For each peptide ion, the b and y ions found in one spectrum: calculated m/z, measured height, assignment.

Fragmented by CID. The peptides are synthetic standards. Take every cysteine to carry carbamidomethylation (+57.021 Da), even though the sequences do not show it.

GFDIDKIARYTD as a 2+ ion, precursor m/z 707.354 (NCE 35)
205.097	3	b2
235.092	3	y2
320.124	40	b3
338.669	2	b6++
395.211	1	b7++
398.156	3	y3
433.208	11	b4
433.740	12	y7++
491.254	11	y8++
508.780	25	b9++
548.235	63	b5
554.257	35	y4
590.311	39	b10++
605.309	67	y10++
625.294	100	y5
640.835	80	b11++
676.330	47	b6
678.843	49	y11++
738.378	78	y6
789.414	34	b7
860.451	23	b8
866.473	74	y7
981.500	60	y8
1016.552	15	b9
1094.584	9	y9
1179.616	7	b10
1209.611	8	y10

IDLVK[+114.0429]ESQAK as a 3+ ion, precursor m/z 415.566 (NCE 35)
147.113	3	y1
218.150	5	y2
229.118	27	b2
281.645	5	y5++
342.202	39	b3
346.208	4	y3
402.714	91	y6++
406.729	8	b6++
433.241	27	y4
441.271	21	b4
450.245	1	b7++
452.248	27	y7++
508.790	78	y8++
514.275	2	b8++
549.793	5	b9++
562.283	37	y5
566.304	100	y9++
683.409	4	b5
804.421	4	y6

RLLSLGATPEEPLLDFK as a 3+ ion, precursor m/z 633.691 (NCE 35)
294.181	16	y2
356.229	6	b7++
366.718	5	y6++
383.277	9	b3
406.753	56	b8++
409.208	11	y3
455.279	1	b9++
470.309	2	b4
519.801	3	b10++
522.292	2	y4
544.287	100	y9++
583.393	6	b5
584.322	12	b11++
594.811	17	y10++
640.414	7	b6
689.390	3	b13++
711.451	23	b7
732.429	21	y6
745.932	14	b14++
803.446	26	b15++
812.499	72	b8
861.472	6	y7
876.980	6	b16++
990.514	9	y8
1087.567	50	y9
1167.637	2	b11
1188.615	1	y10

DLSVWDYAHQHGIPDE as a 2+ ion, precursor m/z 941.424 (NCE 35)
316.150	2	b3
360.140	38	y3
415.219	1	b4
473.224	2	y4
601.298	2	b5
667.305	4	y6
676.805	3	b11++
705.315	29	b12++
716.325	3	b6
734.318	7	y12++
761.857	51	b13++
783.852	3	y13++
795.363	2	y7
810.384	6	b14++
827.368	10	y14++
867.897	36	b15++
879.388	2	b7
883.910	12	y15++
932.422	7	y8
950.425	2	b8
1003.459	9	y9
1087.484	8	b9
1166.522	13	y10
1215.543	6	b10
1281.549	13	y11
1352.602	11	b11
1409.623	4	b12
1467.629	12	y12
1522.707	100	b13

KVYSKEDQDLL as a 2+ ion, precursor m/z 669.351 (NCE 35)
228.171	4	b2
245.186	6	y2
360.213	2	y3
391.234	14	b3
425.719	5	b7++
430.722	2	y7++
474.238	1	y8++
478.266	7	b4
488.271	8	y4
489.748	8	b8++
547.262	51	b9++
555.769	3	y9++
603.298	1	y5
603.804	100	b10++
605.304	4	y10++
606.361	11	b5
732.341	2	y6
735.404	8	b6
850.430	26	b7
860.436	7	y7
947.468	14	y8
978.489	10	b8
1093.516	12	b9
1110.531	45	y9
1206.600	1	b10
1209.600	25	y10

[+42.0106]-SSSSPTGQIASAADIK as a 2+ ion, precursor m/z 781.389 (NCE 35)
260.197	16	y2
304.114	1	b3
375.224	31	y3
391.146	11	b4
446.261	21	y4
458.759	3	y9++
487.269	4	y10++
488.199	3	b5
517.298	20	y5
586.320	99	y12++
589.246	8	b6
604.330	64	y6
629.836	22	y13++
646.268	5	b7
673.352	16	y14++
675.367	46	y7
716.868	56	y15++
788.451	22	y8
887.411	40	b9
916.510	10	y9
958.448	43	b10
973.531	20	y10
1045.480	13	b11
1074.579	7	y11
1116.517	9	b12
1171.632	100	y12
1187.554	47	b13
1258.664	11	y13
1302.581	8	b14
1415.665	32	b15

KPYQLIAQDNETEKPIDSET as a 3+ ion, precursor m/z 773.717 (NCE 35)
226.155	3	b2
249.108	3	y2
336.140	3	y3
372.226	3	b6++
389.218	3	b3
395.203	1	y7++
451.167	6	y4
471.774	3	b8++
510.248	1	y9++
517.277	3	b4
529.287	6	b9++
564.251	1	y5
574.770	3	y10++
586.309	14	b10++
630.361	10	b5
631.791	6	y11++
650.830	46	b11++
661.304	21	y6
689.304	6	y12++
701.354	23	b12++
743.445	56	b6
753.334	18	y13++
765.875	10	b13++
788.852	7	y14++
789.399	17	y7
814.482	10	b7
829.923	45	b14++
845.394	4	y15++
878.449	3	b15++
901.936	4	y16++
918.441	13	y8
934.991	83	b16++
942.541	10	b8
965.966	4	y17++
992.505	89	b17++
1019.489	17	y9
1036.021	68	b18++
1047.497	3	y18++
1057.568	10	b9
1096.024	3	y19++
1100.542	100	b19++
1148.532	3	y10
1171.611	4	b10
1262.575	1	y11
1300.653	6	b11
1377.602	3	y12
1530.743	4	b13

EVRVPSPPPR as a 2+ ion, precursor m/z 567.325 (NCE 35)
175.119	2	y1
229.118	2	b2
325.685	3	y6++
369.224	2	y3
385.219	5	b3
431.743	2	b8++
453.269	4	y8++
466.277	7	y4
480.269	1	b9++
484.288	4	b4
502.804	100	y9++
553.309	8	y5
650.362	23	y6
668.373	8	b6
749.430	9	y7
765.425	1	b7
862.478	1	b8
905.532	1	y8
959.531	3	b9
1004.600	2	y9